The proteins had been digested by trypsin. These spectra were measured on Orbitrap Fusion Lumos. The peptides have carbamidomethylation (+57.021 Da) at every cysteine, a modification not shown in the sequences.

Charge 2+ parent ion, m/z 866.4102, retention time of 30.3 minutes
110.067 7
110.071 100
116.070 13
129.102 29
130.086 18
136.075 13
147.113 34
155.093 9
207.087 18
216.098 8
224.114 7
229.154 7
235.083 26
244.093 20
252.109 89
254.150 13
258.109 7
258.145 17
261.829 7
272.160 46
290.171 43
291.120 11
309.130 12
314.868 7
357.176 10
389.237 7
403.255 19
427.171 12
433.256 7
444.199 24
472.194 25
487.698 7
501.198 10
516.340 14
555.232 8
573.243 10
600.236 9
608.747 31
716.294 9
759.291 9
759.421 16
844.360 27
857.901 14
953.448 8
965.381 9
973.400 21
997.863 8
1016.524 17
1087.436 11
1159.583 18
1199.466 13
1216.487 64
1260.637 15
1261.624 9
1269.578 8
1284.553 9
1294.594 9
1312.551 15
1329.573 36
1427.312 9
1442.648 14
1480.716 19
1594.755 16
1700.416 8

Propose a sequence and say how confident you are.
HNGYTE(me)GAENELIE(me)K (good, 90%)

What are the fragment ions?
m/z 110.071: immonium H
m/z 252.109: b2
m/z 1216.487: b11
m/z 272.160: y2-18
m/z 290.171: y2
m/z 1329.573: b12
m/z 147.113: y1
m/z 608.747: b11^2
m/z 129.102: y1-18
m/z 844.360: b8
m/z 235.083: b2-17
m/z 472.194: b4
m/z 444.199: a4
m/z 973.400: b9
m/z 244.093: internal EN
m/z 1480.716: y13
m/z 403.255: y3
m/z 130.086: y1-17
m/z 1159.583: y10
m/z 1016.524: y9
m/z 759.421: y6
m/z 1594.755: y14
m/z 1312.551: b12-17
m/z 1260.637: y11
m/z 1442.648: b13
m/z 516.340: y4
m/z 857.901: precursor-17^2
m/z 136.075: immonium Y
m/z 1199.466: b11-17
m/z 309.130: b3
m/z 1087.436: b10
m/z 291.120: b3-18
m/z 573.243: b5
m/z 357.176: internal NEL
m/z 716.294: b6
m/z 600.236: b11-17^2
m/z 555.232: b5-18
m/z 216.098: internal EN-28
m/z 258.109: internal GAE
m/z 224.114: a2

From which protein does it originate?
TlpA family protein disulfide reductase (CTM46_02785, A0A1P8JI97), residues 142 to 156; it is shared, with other genes numbering 2.